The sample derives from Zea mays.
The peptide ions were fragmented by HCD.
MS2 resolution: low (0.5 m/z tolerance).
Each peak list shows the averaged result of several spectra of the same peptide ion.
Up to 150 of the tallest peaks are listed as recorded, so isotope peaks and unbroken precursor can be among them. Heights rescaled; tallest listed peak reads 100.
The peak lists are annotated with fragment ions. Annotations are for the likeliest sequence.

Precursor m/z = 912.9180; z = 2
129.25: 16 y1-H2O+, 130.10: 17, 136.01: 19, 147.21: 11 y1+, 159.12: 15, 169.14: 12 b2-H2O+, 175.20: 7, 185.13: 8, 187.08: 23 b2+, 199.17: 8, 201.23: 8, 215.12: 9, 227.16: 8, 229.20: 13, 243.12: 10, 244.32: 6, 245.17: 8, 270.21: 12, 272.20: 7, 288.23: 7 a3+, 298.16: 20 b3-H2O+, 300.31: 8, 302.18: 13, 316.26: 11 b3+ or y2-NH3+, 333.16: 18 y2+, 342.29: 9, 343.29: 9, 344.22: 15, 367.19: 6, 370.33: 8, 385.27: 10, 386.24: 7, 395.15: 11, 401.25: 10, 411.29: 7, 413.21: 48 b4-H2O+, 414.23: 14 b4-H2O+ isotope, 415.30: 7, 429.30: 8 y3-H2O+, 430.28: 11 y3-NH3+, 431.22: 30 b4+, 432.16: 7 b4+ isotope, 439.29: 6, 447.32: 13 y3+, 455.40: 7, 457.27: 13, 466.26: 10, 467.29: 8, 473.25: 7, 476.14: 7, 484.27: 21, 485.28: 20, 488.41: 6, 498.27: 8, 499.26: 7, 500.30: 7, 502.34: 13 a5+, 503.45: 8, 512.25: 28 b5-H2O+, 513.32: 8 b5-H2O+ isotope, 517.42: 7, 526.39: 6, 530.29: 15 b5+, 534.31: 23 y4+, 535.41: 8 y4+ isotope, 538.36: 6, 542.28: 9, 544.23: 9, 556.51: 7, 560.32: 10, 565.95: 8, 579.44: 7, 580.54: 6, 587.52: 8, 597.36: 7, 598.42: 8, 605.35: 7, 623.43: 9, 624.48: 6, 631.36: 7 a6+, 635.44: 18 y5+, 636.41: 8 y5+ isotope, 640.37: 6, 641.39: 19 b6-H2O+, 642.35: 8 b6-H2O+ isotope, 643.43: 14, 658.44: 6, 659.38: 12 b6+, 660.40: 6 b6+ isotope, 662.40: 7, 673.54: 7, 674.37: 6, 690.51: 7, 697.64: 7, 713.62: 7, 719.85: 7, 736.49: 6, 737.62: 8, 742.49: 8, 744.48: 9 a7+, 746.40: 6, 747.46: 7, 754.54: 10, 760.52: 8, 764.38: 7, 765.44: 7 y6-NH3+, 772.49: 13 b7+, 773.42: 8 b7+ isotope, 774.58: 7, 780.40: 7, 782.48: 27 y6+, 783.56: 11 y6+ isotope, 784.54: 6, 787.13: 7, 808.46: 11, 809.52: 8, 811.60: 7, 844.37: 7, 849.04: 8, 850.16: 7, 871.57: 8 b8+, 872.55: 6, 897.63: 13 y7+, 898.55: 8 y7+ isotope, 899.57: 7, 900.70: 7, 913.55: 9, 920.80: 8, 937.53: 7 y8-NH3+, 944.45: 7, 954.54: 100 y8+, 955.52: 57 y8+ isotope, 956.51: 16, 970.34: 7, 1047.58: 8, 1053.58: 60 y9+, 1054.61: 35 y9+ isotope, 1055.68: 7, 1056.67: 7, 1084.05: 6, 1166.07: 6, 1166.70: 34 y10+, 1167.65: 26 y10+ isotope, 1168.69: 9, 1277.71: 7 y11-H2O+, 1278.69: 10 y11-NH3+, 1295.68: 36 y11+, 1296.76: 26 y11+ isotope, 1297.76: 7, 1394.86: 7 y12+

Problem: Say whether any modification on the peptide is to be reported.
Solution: Modifications to report: none.

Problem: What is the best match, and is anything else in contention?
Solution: EGEDVELVGDFTSNWK (99%)

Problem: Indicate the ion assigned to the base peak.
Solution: m/z 954.54: y8+, the last 8 residues (GDFTSNWK), charge 1+.